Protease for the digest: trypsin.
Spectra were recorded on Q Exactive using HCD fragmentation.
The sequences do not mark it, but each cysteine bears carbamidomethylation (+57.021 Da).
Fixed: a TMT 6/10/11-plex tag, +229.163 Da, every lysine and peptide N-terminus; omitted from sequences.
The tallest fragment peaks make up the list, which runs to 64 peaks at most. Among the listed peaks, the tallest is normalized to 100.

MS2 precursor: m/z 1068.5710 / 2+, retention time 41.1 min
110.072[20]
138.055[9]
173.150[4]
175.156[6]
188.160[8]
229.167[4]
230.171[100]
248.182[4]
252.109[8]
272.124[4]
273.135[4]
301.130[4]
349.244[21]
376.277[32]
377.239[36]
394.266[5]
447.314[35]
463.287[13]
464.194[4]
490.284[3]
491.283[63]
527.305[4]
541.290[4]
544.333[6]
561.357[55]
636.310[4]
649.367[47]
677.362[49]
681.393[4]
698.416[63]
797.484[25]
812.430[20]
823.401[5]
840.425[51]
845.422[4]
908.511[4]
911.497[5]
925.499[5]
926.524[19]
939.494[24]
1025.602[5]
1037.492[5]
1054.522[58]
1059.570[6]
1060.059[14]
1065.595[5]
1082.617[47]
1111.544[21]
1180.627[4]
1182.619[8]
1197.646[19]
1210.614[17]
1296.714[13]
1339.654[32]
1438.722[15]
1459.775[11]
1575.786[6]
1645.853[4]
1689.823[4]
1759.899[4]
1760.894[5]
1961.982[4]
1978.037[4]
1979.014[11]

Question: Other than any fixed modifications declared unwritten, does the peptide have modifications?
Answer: No modification to report.

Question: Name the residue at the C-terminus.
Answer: Lysine, i.e. K.

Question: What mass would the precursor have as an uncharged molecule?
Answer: Neutral mass: 2135.127 Da; formula: (m/z − 1.00728) × 2.

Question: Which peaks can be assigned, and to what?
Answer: 376.277 [y1]; 447.314 [y2]; 561.357 [y3]; 698.416 [y4]; 797.484 [y5]; 926.524 [y6]; 1025.602 [y7]; 1082.617 [y8]; 1197.646 [y9]; 1296.714 [y10]; 1459.775 [y11]; 1645.853 [y12]; 1759.899 [y13]; 377.239 [b1]; 491.283 [b2]; 677.362 [b3]; 840.425 [b4]; 939.494 [b5]; 1054.522 [b6]; 1111.544 [b7]; 1210.614 [b8]; 1339.654 [b9]; 1438.722 [b10]; 1575.786 [b11]; 1689.823 [b12]; 845.422 [b12 2+]; 544.333 [y3-NH3]; 681.393 [y4-NH3]; 908.511 [y6-H2O]; 1065.595 [y8-NH3]; 1180.627 [y9-NH3]; 823.401 [b4-NH3]; 1037.492 [b6-NH3]; 349.244 [a1]; 463.287 [a2]; 649.367 [a3]; 812.430 [a4]; 911.497 [a5]; 1182.619 [a8]; 1059.570 [precursor-H2O 2+]; 1060.059 [precursor-NH3 2+]; 252.109 [HN internal]; 272.124 [VDG internal]; 273.135 [NW-CO internal]; 301.130 [NW internal]; 464.194 [NWY internal]; 110.072 [imm(H)]; 230.171 [cleaved tag]; 1760.894 [y13 iso1]

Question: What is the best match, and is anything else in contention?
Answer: FNWYVDGVEVHNAK (0.99)

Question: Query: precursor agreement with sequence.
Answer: The error is +3.2 ppm, given a calculated m/z of 1068.5676.

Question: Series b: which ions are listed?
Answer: b1, b2, b3, b4, b5, b6, b7, b8, b9, b10, b11 and b12.

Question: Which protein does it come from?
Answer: Immunoglobulin gamma-1 heavy chain (P0DOX5), residues 277 to 290; the same sequence is also encoded elsewhere (other genes: 3).